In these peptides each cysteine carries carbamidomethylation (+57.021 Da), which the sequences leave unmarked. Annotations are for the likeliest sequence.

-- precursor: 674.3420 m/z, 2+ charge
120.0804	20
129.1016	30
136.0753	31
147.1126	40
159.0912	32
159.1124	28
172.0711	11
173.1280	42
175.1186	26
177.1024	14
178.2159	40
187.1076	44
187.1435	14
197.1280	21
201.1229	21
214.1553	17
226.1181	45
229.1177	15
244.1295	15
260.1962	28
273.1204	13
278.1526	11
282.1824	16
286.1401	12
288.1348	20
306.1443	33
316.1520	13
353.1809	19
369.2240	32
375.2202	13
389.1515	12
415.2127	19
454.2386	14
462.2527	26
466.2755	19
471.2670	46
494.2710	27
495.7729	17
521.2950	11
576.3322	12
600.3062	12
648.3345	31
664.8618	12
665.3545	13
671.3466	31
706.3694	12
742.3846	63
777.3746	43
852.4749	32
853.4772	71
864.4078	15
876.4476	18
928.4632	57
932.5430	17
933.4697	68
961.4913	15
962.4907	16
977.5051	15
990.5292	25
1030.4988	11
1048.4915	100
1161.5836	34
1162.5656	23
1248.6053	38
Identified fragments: 1048.4915 = y9+ | 933.4697 = y8+ | 187.1076 = b2+ | 777.3746 = y6+ | 147.1126 = y1+ | 1248.6053 = y11+ | 1161.5836 = y10+ | 159.0912 = imm W | 648.3345 = y5+ | 129.1016 = y1-H2O+ | 159.1124 = a2+ | 260.1962 = y2+ | 462.2527 = y4+ | 415.2127 = b4+ | 876.4476 = y7+ | 282.1824 = b3-H2O+ | 375.2202 = y3+ | 316.1520 = int. SID | 286.1401 = int. IDG
Peptide candidates:
  VSIDGVEWSDIK, 0.99
PTMs: none
Calculated mass: 1346.6718 Da
Mass error: -1.7 ppm
Backbone bonds with an ion: 11 of 11
From protein: Phosphofurin acidic cluster sorting protein 1 (PACS1, Q6VY07)
Protein's organism: Homo sapiens
Precursor neutral mass: 1346.669 Da
Residues the ladder does not order: none
Probably co-isolated: GFTLWAAEPGAAR [z=2] - 175.1186 = y1+ | 306.1443 = b3+ | 471.2670 = y5+ | 600.3062 = y6+ | 671.3466 = y7+ | 742.3846 = y8+ | 928.4632 = y9+ | 1030.4988 = b10+

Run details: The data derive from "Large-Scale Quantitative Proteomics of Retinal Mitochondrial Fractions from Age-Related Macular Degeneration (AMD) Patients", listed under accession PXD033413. The biological source of the sample is Homo sapiens. Recorded for this sample: material: retinal pigment epithelium, organelle-enriched fraction; clinical group: no AMD (Minnesota Grading System stage 1). For digestion, trypsin was used. Source instrument: Orbitrap Fusion Lumos.